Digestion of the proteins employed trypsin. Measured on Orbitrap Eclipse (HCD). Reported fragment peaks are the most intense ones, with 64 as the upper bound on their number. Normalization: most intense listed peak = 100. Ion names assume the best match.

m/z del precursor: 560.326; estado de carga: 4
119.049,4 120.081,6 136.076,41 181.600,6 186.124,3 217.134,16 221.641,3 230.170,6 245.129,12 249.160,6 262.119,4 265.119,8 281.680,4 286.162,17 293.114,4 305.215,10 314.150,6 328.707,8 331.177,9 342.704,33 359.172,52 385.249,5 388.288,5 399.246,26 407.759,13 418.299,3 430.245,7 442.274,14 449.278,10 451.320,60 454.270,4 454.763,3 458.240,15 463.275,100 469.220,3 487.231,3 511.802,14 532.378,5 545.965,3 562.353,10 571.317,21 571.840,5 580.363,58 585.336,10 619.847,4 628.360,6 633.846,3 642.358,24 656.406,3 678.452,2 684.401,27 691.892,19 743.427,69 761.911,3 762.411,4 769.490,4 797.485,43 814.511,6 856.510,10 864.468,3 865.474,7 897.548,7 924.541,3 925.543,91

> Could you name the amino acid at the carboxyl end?
Lysine, symbol K.

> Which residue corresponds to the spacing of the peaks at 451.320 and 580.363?
The interval measures 129.043 and matches glutamate (E), residue mass 129.043.

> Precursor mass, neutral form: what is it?
2237.275 Da, calculated as (m/z − 1.00728) × 4.

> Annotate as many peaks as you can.
m/z 120.081: Imm-F
m/z 136.076: Imm-Y
m/z 217.134: internal PF-CO
m/z 221.641: b1^2
m/z 245.129: internal PF
m/z 262.119: internal FN
m/z 265.119: internal YE-CO
m/z 281.680: y2-H2O^2
m/z 286.162: b2^2
m/z 293.114: internal YE
m/z 305.215: cleaved tag
m/z 342.704: b3^2
m/z 359.172: internal PFN
m/z 399.246: b4^2
m/z 442.274: b1
m/z 451.320: y1
m/z 454.270: b5-H2O^2
m/z 454.763: b5-NH3^2
m/z 458.240: internal PFNV
m/z 463.275: b5^2
m/z 487.231: internal QPFN
m/z 511.802: b6^2
m/z 562.353: y2-H2O
m/z 571.317: b2
m/z 580.363: y2
m/z 585.336: b7^2
m/z 633.846: b8-NH3^2
m/z 642.358: b8^2
m/z 656.406: a3
m/z 684.401: b3
m/z 691.892: b9^2
m/z 743.427: y3
m/z 769.490: a4
m/z 797.485: b4
m/z 856.510: y4
m/z 897.548: a5
m/z 925.543: b5

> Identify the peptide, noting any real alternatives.
(+304.21)-HELLQPFNVLYEK(+304.21)
Estimated confidence: 99%

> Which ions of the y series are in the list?
y1, y2, y3 and y4.

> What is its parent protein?
Proliferation-associated protein 2G4 (Pa2g4, P50580), residues 299 to 311.

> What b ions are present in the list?
b1, b2, b3, b4, b5, b6, b7, b8 and b9.

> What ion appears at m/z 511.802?
Peak m/z 511.802 -> b6^2: the first 6 residues (HELLQP), charge 2+.